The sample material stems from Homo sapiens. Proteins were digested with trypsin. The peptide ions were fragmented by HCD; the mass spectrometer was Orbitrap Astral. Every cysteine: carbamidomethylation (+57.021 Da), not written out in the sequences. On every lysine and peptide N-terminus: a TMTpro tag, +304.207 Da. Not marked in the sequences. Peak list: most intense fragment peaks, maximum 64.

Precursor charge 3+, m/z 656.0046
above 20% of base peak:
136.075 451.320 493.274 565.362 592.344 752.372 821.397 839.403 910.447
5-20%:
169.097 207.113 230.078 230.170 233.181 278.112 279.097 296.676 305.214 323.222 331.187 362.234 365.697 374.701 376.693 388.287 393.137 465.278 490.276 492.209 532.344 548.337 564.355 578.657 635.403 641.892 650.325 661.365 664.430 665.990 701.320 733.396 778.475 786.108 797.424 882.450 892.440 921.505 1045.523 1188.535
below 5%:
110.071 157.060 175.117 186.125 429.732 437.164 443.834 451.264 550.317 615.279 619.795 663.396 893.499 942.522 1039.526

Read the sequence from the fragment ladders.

Precursor at m/z 656.0046 and 3+, hence neutral mass 1964.992 Da.

y ladder (C-terminus first), start = water + proton (19.018):
y1 451.320: +432.302 = K(+304.21)
y2 565.362: +114.042 = N
y3 664.430: +99.068 = V
y4 778.475: +114.045 = N
y5 893.499: +115.024 = D
Between the last y ion and the whole peptide (MH+): 1072.50 = an unread stretch

Starting from a proton (1.007), the b series reads from the N-terminus:
b1 362.234: +361.227 = G with the terminal +304.21
b2 493.274: +131.040 = M
b3 592.344: +99.070 = V
b4 752.372: +160.028 = C(+57.02)
b5 839.403: +87.031 = S
b6 910.447: +71.044 = A
b8 1188.535: +278.088 = a gap, perhaps D + Y, or M + M(+15.99)

From b 910.447, y 893.499 and the neutral mass: 163.06 = Y

The peptide that matches is GMVCSAYDNVNK, with a calculated mass of 1964.995 Da.

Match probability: 99%
Fragment assignments: {"y1": 451.32, "y2": 565.36, "y3": 664.43, "y4": 778.48, "y5": 893.50, "b1": 362.23, "b2": 493.27, "b3": 592.34, "b4": 752.37, "b5": 839.40, "b6": 910.45, "b8": 1188.54, "y2-17": 548.34, "y6-17": 1039.53, "b5-18": 821.40, "b6-18": 892.44, "a2": 465.28, "a3": 564.36, "a6": 882.45, "prec-17^3": 650.33, "internal-DN": 230.08, "internal-YD": 279.10, "internal-YDN": 393.14, "internal-SAYD": 437.16, "internal-YDNV": 492.21, "immonium Y": 136.08, "cleaved tag": 305.21}